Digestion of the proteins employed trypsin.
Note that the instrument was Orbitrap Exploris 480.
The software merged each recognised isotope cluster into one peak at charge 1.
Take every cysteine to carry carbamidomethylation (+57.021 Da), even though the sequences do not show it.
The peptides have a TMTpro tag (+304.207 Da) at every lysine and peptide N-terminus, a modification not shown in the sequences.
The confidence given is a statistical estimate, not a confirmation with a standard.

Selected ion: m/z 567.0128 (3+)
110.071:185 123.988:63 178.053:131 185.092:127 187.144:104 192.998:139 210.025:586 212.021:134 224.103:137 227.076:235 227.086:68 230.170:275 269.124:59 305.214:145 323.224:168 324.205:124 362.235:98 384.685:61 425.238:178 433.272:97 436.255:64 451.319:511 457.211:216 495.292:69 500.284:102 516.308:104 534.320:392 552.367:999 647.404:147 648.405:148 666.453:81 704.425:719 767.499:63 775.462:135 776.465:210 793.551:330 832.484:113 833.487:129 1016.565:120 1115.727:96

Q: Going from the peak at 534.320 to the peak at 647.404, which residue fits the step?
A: The peaks are 113.084 apart, matching leucine or isoleucine (L/I) with residue mass 113.084.

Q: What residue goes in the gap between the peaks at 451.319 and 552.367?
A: The difference is 101.048, which corresponds to threonine (T), residue mass 101.048.

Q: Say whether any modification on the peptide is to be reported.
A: No reportable modification.

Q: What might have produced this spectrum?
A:
1) GATLGAGTTLTK 99%

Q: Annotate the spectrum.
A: cleaved tag = 305.214, b1 = 362.235, b2 = 433.272, y1 = 451.319, b3-H2O = 516.308, b3 = 534.320, y2 = 552.367, b4 = 647.404, b5 = 704.425, b6 = 775.462, b7 = 832.484, b9-H2O = 1016.565

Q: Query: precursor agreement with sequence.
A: Since the calculated m/z is 567.0130, the error works out to -0.4 ppm.

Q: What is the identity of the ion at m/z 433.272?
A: Assignment for m/z 433.272: b2, i.e. the first 2 residues (GA), charge 1+.

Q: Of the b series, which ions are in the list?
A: b1, b2, b3, b4, b5, b6 and b7.